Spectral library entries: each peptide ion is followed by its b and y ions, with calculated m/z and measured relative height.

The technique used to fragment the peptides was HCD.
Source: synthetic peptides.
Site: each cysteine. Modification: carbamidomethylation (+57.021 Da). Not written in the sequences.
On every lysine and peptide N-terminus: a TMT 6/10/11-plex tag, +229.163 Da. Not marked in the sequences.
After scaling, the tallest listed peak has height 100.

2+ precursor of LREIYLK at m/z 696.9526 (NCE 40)
343.254 35 b1
376.276 100 y1
452.776 5 b5^2
489.360 42 y2
499.355 40 b2
509.318 3 b6^2
525.829 11 y6^2
628.398 26 b3
652.423 50 y3
741.482 14 b4
765.507 31 y4
894.550 41 y5
904.545 28 b5
1017.629 27 b6
1050.651 8 y6

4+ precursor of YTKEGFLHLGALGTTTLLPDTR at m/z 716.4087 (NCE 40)
175.119 28 y1
244.627 2 y4^2
276.167 61 y2
393.234 2 b1
478.943 18 b8^3
488.246 19 y4
490.794 4 b4^2
516.638 6 b9^3
519.305 14 b5^2
535.645 28 b10^3
559.324 18 b11^3
592.839 60 b6^2
597.019 2 b12^3
601.330 11 y5
616.026 4 b13^3
649.381 100 b7^2
714.414 11 y6
717.073 8 b16^3
717.911 28 b8^2
774.453 7 b9^2
802.964 12 b10^2
815.462 13 y7
838.482 8 b11^2
895.024 3 b12^2
916.510 11 y8
1017.557 6 y9
1074.579 17 y10
1187.663 5 y11
1315.722 5 y13

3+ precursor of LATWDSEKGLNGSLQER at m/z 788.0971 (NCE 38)
175.119 94 y1
304.162 11 y2
343.254 100 b1
414.291 62 b2
432.220 11 y3
515.339 38 b3
545.304 11 y4
632.336 11 y5
665.886 11 y10^2
689.358 23 y6
695.393 11 b8^2
701.418 10 b4
723.903 10 b9^2
730.407 3 y11^2
773.923 23 y12^2
780.445 4 b10^2
803.401 18 y7
816.445 52 b5
837.467 9 b11^2
865.978 3 b12^2
903.477 10 b6
909.494 7 b13^2
916.485 9 y8
924.476 4 y14^2
973.506 31 y9
975.000 2 y15^2
1010.518 6 y16^2
1032.520 13 b7
1094.586 4 b16^2
1330.764 5 y10
1546.839 2 y12
1847.945 2 y14

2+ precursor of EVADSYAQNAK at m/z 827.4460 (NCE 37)
359.213 97 b1
376.276 51 y1
447.313 36 y2
458.281 49 b2
529.318 26 b3
561.356 37 y3
644.345 100 b4
689.414 25 y4
731.377 37 b5
760.451 29 y5
894.441 29 b6
923.515 12 y6
965.478 26 b7
1010.547 37 y7
1093.536 17 b8
1125.574 13 y8
1196.611 17 y9
1207.579 13 b9
1278.616 9 b10
1295.679 12 y10

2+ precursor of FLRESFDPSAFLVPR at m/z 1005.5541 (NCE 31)
175.119 2 y1
272.172 8 y2
371.240 1 y3
377.239 1 b1
490.323 1 b2
562.801 3 b7^2
646.424 2 b3
690.361 1 b10^2
763.896 5 b11^2
775.466 2 b4
817.438 1 y14^2
820.438 8 b12^2
862.498 1 b5
869.972 8 b13^2
886.515 100 y8
918.498 2 b14^2
1001.541 1 y9
1009.567 1 b6
1124.594 91 b7
1235.642 2 y11
1364.684 2 y12
1379.716 1 b10
1738.937 2 b13

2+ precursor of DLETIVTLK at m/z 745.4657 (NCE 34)
345.197 85 b1
376.276 91 y1
458.281 40 b2
489.360 40 y2
587.324 82 b3
590.407 100 y3
688.371 68 b4
689.476 85 y4
801.456 76 b5
900.524 53 b6
903.608 42 y6
1001.572 24 b7
1032.650 21 y7
1114.656 7 b8
1145.734 14 y8

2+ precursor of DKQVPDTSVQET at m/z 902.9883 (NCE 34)
120.066 10 y1
249.108 2 y2
345.197 17 b1
377.167 4 y3
571.335 100 b6^2
621.858 27 b7^2
665.374 66 b8^2
702.455 7 b2
714.909 23 b9^2
778.938 27 b10^2
830.514 27 b3
843.459 13 b11^2
876.395 3 y8
929.582 29 b4
1141.662 8 b6
1242.709 3 b7
1329.741 6 b8
1428.810 4 b9